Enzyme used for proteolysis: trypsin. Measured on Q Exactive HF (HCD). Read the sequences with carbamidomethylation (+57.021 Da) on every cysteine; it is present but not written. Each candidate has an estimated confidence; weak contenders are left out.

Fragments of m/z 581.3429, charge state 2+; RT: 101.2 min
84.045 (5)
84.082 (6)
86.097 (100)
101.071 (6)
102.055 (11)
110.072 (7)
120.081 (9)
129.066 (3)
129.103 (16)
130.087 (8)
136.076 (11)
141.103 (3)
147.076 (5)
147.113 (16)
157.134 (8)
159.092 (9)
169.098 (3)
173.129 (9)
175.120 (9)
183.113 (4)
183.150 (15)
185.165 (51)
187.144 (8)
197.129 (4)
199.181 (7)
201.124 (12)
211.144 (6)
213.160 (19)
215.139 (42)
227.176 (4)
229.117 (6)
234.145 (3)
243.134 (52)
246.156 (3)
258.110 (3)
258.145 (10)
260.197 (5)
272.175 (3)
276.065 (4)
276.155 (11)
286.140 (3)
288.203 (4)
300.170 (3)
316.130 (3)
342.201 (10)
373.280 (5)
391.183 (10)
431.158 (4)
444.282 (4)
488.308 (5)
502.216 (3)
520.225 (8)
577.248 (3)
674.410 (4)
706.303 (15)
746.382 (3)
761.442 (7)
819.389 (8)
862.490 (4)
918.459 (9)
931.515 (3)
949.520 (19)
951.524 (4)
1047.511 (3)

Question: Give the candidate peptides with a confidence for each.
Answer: VLSTSSVDLLK (99%)

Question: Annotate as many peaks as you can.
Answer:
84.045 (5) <unassigned>
84.082 (6) <imm(K-17)>
86.097 (100) <imm(L/I)>
101.071 (6) <unassigned>
102.055 (11) <unassigned>
110.072 (7) <unassigned>
120.081 (9) <unassigned>
129.066 (3) <unassigned>
129.103 (16) <y1-18>
130.087 (8) <y1-17>
136.076 (11) <unassigned>
141.103 (3) <unassigned>
147.076 (5) <unassigned>
147.113 (16) <y1>
157.134 (8) <unassigned>
159.092 (9) <unassigned>
169.098 (3) <unassigned>
173.129 (9) <unassigned>
175.120 (9) <unassigned>
183.113 (4) <unassigned>
183.150 (15) <unassigned>
185.165 (51) <a2>
187.144 (8) <unassigned>
197.129 (4) <unassigned>
199.181 (7) <unassigned>
201.124 (12) <unassigned>
211.144 (6) <unassigned>
213.160 (19) <b2>
215.139 (42) <unassigned>
227.176 (4) <unassigned>
229.117 (6) <unassigned>
234.145 (3) <unassigned>
243.134 (52) <unassigned>
246.156 (3) <unassigned>
258.110 (3) <unassigned>
258.145 (10) <unassigned>
260.197 (5) <y2>
272.175 (3) <unassigned>
276.065 (4) <unassigned>
276.155 (11) <unassigned>
286.140 (3) <unassigned>
288.203 (4) <unassigned>
300.170 (3) <unassigned>
316.130 (3) <unassigned>
342.201 (10) <internal DLL>
373.280 (5) <y3>
391.183 (10) <unassigned>
431.158 (4) <unassigned>
444.282 (4) <unassigned>
488.308 (5) <y4>
502.216 (3) <unassigned>
520.225 (8) <unassigned>
577.248 (3) <unassigned>
674.410 (4) <y6>
706.303 (15) <unassigned>
746.382 (3) <unassigned>
761.442 (7) <y7>
819.389 (8) <unassigned>
862.490 (4) <y8>
918.459 (9) <unassigned>
931.515 (3) <y9-18>
949.520 (19) <y9>
951.524 (4) <unassigned>
1047.511 (3) <unassigned>

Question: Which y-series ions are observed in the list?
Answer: y1, y2, y3, y4, y6, y7, y8 and y9.